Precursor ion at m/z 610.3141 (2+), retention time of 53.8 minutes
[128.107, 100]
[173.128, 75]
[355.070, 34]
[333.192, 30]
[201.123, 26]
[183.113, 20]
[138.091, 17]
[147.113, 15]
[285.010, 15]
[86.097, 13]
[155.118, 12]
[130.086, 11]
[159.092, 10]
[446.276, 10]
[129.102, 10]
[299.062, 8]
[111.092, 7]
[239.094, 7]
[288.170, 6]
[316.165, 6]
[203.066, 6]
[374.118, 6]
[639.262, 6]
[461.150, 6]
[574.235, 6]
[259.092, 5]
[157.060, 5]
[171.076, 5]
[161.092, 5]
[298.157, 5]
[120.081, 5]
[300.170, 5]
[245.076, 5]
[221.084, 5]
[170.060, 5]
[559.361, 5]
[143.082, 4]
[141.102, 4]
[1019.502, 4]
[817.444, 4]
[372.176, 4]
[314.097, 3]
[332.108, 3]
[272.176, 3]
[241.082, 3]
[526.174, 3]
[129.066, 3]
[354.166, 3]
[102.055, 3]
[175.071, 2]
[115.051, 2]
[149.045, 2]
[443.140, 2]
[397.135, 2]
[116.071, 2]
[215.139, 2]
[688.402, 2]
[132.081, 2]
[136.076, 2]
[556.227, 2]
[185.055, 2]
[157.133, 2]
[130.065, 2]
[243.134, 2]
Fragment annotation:
  173.128 a2
  333.192 y2
  201.123 b2
  183.113 b2-H2O
  147.113 y1
  86.097 immonium L/I
  130.086 y1-NH3
  159.092 immonium W
  446.276 y3
  129.102 y1-H2O
  316.165 y2-NH3
  374.118 DEE internal
  461.150 SDEE internal
  559.361 y4
  1019.502 y8
  817.444 y6
  372.176 EEI internal
  314.097 SDE-H2O internal
  332.108 SDE internal
  354.166 EEI-H2O internal
  102.055 immonium E
  688.402 y5
Best hit: VTSDEEIIWK (0.99)
Molecular formula: C55H86N12O19
Theoretical neutral mass: 1218.6132 Da
Error: +0.4 ppm
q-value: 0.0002
Taxon: Priestia megaterium
Order taken from the database: V1-T2, S3-D4

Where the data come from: Derived from Priestia megaterium NBRC 15308 = ATCC 14581. Protein digestion was performed with trypsin. The measurements were made on Q Exactive.